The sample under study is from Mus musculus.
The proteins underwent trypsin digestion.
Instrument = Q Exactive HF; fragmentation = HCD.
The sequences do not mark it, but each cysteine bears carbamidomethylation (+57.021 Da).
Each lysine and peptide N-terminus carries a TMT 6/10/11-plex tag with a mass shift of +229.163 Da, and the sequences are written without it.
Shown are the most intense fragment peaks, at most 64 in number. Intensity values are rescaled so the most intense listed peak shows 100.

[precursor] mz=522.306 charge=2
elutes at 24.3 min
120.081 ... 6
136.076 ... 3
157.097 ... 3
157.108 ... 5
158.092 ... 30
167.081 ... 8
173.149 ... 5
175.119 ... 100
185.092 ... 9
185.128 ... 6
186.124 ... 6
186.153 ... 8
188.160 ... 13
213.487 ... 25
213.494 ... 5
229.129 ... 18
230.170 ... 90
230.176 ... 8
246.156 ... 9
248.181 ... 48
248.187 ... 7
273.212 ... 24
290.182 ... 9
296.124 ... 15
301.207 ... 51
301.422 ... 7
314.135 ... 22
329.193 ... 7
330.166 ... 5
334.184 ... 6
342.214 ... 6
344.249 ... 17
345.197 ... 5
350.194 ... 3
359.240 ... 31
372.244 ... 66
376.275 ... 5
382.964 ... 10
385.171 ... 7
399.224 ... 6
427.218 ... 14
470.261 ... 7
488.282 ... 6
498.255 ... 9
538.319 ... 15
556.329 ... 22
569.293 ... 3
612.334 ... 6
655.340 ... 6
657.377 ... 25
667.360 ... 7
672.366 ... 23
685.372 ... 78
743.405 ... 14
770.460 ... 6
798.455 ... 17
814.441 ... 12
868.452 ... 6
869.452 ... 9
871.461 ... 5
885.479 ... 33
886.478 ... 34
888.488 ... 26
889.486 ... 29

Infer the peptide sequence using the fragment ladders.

The precursor appears at m/z 522.306 with charge 2+; its neutral mass is 1042.597 Da.

y series, read from the C-terminus, starting from water plus a proton (19.018):
y1 175.119: +156.101 = R
y2 246.156: +71.037 = A
y3 359.240: +113.084 = L/I
y4 488.282: +129.042 = E
y6 672.366: +184.084 = a gap consistent with P + S
y7 743.405: +71.039 = A
Interval from the last y ion to the full peptide (MH+): 300.20 = A with the terminal +229.16

b series, read from the N-terminus, starting from a proton (1.007):
b1 301.207: +300.200 = A with the terminal +229.16
b2 372.244: +71.037 = A
b4 556.329: +184.085 = a gap consistent with P + S
b5 685.372: +129.043 = E
b6 798.455: +113.083 = L/I
Remainder from the last b ion to MH+ minus water: 227.14 = a gap consistent with A + R, or L/I + N, or Q + V

The steps fix AA[184.085]ELAR, where a mass stands for residues that they leave open. Read L as L or I.

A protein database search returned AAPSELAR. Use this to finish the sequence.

Gap 184.085 -> PS (184.085)
Total: 1042.597 Da calculated, 1042.597 Da from the precursor.

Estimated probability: 99%
Interpreted peaks: 175.119 [y1]; 246.156 [y2]; 359.240 [y3]; 488.282 [y4]; 672.366 [y6]; 743.405 [y7]; 301.207 [b1]; 372.244 [b2]; 556.329 [b4]; 685.372 [b5]; 798.455 [b6]; 157.108 [y1-H2O]; 158.092 [y1-NH3]; 229.129 [y2-NH3]; 342.214 [y3-NH3]; 655.340 [y6-NH3]; 538.319 [b4-H2O]; 667.360 [b5-H2O]; 273.212 [a1]; 344.249 [a2]; 657.377 [a5]; 770.460 [a6]; 157.097 [int(PS-CO)]; 167.081 [int(PS-H2O)]; 185.092 [int(PS)]; 185.128 [int(LA)]; 296.124 [int(PSE-H2O)]; 314.135 [int(PSE)]; 330.166 [int(SEL)]; 385.171 [int(APSE)]; 427.218 [int(PSEL)]; 498.255 [int(PSELA)]; 230.170 [tag ion]